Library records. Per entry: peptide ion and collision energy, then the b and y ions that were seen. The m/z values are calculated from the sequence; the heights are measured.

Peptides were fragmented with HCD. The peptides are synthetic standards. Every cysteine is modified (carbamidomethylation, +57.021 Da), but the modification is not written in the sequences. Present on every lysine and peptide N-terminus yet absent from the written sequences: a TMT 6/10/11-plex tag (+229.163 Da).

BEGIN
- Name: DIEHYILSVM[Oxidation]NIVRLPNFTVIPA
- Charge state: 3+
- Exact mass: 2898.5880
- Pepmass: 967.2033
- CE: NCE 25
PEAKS
187.108 [999] y2
300.192 [202] y3
444.227 [53] b5++
500.769 [64] b6++
557.311 [96] b7++
600.827 [42] b8++
723.879 [53] b10++
724.383 [74] b4
780.900 [32] b11++
837.442 [170] b12++
858.472 [64] y8
886.976 [191] b13++
965.027 [202] b14++
1000.530 [21] b6
1021.569 [914] b15++
1113.614 [42] b7
1127.117 [64] b17++
1200.646 [74] b8
1226.726 [21] y11
1251.175 [64] b19++
1300.709 [308] b20++
1357.251 [510] b21++
END

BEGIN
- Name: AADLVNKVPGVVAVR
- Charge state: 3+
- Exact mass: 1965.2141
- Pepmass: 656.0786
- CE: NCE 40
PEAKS
175.119 [849] y1
274.187 [80] y2
301.207 [290] b1
345.224 [60] y3
349.221 [20] y7++
372.244 [170] b2
444.293 [80] y4
487.271 [929] b3
543.361 [150] y5
577.385 [110] y9++
585.866 [739] b7++
600.355 [450] b4
634.406 [150] y10++
635.400 [599] b8++
683.940 [60] y11++
697.436 [999] y7
699.424 [250] b5
712.437 [270] b10++
740.482 [250] y12++
761.971 [180] b11++
796.504 [160] y8
797.996 [50] y13++
811.506 [110] b12++
813.467 [110] b6
833.514 [80] y14++
847.024 [90] b13++
896.558 [80] b14++
1267.805 [50] y10
END

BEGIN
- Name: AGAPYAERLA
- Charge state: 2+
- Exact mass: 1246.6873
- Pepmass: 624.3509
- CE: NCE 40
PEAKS
203.139 [100] y2
301.207 [320] b1
358.229 [360] b2
359.240 [380] y3
429.266 [999] b3
523.285 [280] b8++
526.319 [100] b4
559.320 [160] y5
689.382 [629] b5
760.419 [270] b6
819.436 [250] y7
889.462 [190] b7
890.473 [150] y8
947.495 [290] y9
END

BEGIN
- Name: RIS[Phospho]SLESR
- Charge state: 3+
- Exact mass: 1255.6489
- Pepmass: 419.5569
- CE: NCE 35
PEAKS
175.119 [290] y1
193.639 [450] b1++
250.181 [50] b2++
252.642 [20] y4++
262.151 [999] y2
333.681 [30] b3++
386.271 [90] b1
391.194 [639] y3
498.260 [30] b6++
499.355 [20] b2
504.278 [230] y4
591.310 [230] y5
END

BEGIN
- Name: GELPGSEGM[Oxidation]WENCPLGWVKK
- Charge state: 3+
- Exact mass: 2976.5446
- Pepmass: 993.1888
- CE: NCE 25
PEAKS
367.270 [111] y2++
376.276 [333] y1
416.234 [333] b2
509.844 [111] y4++
529.318 [999] b3
538.355 [333] y5++
643.423 [555] y7++
723.439 [333] y8++
733.534 [333] y2
770.425 [111] b6
780.460 [444] y9++
832.602 [222] y3
844.982 [111] y10++
899.467 [333] b7
1018.681 [111] y4
1040.050 [222] y13++
1075.703 [333] y5
1103.524 [333] b9
1225.124 [777] y17++
1281.666 [222] y18++
1285.840 [666] y7
1289.603 [111] b10
1301.645 [111] b19++
1418.646 [111] b11
1692.719 [111] b13
END

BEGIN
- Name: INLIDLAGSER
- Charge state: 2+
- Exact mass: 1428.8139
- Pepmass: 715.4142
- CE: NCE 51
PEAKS
175.119 [919] y1
304.162 [100] y2
343.254 [559] b1
391.194 [50] y3
448.215 [100] y4
457.297 [999] b2
519.252 [110] y5
570.381 [549] b3
632.336 [549] y6
683.465 [90] b4
747.363 [60] y7
798.492 [649] b5
860.447 [30] y8
911.576 [30] b6
1087.574 [20] y10
END

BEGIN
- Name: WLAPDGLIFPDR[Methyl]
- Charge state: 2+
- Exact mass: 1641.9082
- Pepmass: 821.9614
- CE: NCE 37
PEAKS
189.135 [999] y1
401.214 [150] y3
416.250 [969] b1
529.334 [839] b2
548.283 [80] y4
600.371 [649] b3
661.367 [60] y5
774.451 [30] y6
812.450 [210] b5
831.472 [699] y7
869.472 [170] b6
946.499 [40] y8
982.556 [220] b7
1043.552 [310] y9
1095.640 [100] b8
1114.589 [200] y10
1227.673 [170] y11
1242.708 [50] b9
1454.788 [30] b11
END

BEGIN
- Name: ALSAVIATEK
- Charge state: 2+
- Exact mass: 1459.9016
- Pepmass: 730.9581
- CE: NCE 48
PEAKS
301.207 [999] b1
376.276 [480] y1
414.291 [400] b2
501.323 [599] b3
505.318 [70] y2
572.361 [529] b4
606.366 [70] y3
671.429 [230] b5
677.403 [70] y4
784.513 [50] b6
790.487 [30] y5
855.550 [20] b7
END